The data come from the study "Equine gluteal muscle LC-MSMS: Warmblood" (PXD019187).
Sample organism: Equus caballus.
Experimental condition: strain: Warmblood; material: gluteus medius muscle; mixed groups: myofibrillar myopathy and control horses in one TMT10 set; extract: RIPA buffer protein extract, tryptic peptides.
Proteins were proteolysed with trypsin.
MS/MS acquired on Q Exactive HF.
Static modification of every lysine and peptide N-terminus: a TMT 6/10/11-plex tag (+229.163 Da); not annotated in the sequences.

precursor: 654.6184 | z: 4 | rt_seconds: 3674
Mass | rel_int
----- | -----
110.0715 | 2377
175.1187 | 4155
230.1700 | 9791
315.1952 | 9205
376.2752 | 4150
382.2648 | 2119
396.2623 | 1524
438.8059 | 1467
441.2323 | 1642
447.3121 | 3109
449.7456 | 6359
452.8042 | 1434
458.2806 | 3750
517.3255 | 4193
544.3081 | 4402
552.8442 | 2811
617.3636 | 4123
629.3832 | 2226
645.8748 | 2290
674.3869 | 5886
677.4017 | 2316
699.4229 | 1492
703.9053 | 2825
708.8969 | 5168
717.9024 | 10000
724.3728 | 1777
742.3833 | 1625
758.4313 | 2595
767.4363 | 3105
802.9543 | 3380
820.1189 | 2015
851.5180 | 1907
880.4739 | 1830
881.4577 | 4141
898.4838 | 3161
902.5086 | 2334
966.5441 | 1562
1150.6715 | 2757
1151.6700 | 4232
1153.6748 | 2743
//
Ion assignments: 175.12 = y1 +R; 629.38 = y5; 315.20 = y5++; 898.48 = y8 +PGD; 449.75 = y8++; 396.26 = b3++ +KGF; 452.80 = b4++ +L; 517.33 = b5++ +E; 552.84 = b6++ +A; 617.36 = b7++ +E; 645.87 = b8++ +G; 674.39 = b9++ +G; 717.90 = b10++ +S; 767.44 = b11++ +V; 802.95 = b12++ +A; 880.47 = y8-H2O; 881.46 = y8-NH3; 441.23 = y8-NH3++; 708.90 = b10-H2O++; 758.43 = b11-H2O++; 230.17 = whole tag
Putative peptide: KGFLEAEGGSVALPGDGQLRR
Probability: 99%
Modified residues: only the fixed ones
Molecular formula: C109[13C]8H193N31[15N]2O34
Monoisotopic mass: 2614.4597 Da
Error: -5.8 ppm
Observed mass: 2614.444 Da
Residues whose order the peaks leave open: K1-F3, P14-D16, G17-R20